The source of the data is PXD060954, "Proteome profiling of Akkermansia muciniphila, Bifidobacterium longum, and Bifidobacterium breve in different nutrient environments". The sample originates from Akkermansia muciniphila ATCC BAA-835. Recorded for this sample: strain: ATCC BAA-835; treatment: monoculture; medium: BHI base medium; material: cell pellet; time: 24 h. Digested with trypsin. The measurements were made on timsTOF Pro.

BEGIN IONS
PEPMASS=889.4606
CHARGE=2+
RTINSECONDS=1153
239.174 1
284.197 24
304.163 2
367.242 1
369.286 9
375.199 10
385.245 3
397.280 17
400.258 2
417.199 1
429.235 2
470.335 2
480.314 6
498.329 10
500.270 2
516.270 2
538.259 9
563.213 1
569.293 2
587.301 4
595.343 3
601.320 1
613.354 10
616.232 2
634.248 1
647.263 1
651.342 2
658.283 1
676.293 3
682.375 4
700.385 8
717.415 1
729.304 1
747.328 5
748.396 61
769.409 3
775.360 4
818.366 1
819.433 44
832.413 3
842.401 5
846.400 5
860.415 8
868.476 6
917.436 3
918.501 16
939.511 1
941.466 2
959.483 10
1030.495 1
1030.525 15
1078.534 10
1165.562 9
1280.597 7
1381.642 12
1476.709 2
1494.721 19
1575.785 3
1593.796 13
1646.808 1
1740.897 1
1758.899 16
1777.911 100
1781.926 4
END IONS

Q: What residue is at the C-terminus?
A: The residue is arginine (R).

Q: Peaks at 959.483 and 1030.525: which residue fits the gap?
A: With a residue mass of 71.037, alanine (A) matches the gap of 71.042.

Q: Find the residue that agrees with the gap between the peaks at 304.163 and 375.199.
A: Subtraction gives 71.036, which matches the residue mass of alanine (A) (71.037).

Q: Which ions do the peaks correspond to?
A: {"304.163": "y2", "375.199": "y3", "538.259": "y4", "651.342": "y5", "748.396": "y6", "819.433": "y7", "918.501": "y8", "1078.534": "y9", "1165.562": "y10", "1280.597": "y11", "1381.642": "y12", "1494.721": "y13", "1593.796": "y14", "284.197": "b3", "397.280": "b4", "498.329": "b5", "613.354": "b6", "700.385": "b7", "860.415": "b8", "959.483": "b9", "1030.525": "b10", "1476.709": "y13-H2O", "1575.785": "y14-H2O", "1646.808": "y15-H2O", "480.314": "b5-H2O", "595.343": "b6-H2O", "682.375": "b7-H2O", "842.401": "b8-H2O", "941.466": "b9-H2O", "369.286": "a4", "470.335": "a5", "1777.911": "precursor", "385.245": "int AVIT", "417.199": "int ITDS", "429.235": "int VITD"}

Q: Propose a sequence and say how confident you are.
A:
- IAVITDSC(cam)VAPLYAER (99%)

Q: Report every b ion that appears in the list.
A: b3, b4, b5, b6, b7, b8, b9 and b10.

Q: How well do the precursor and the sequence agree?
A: Error in ppm: -0.8 (calculated m/z 889.4613).

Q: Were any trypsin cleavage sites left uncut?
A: None.

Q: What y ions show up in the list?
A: y2, y3, y4, y5, y6, y7, y8, y9, y10, y11, y12, y13 and y14.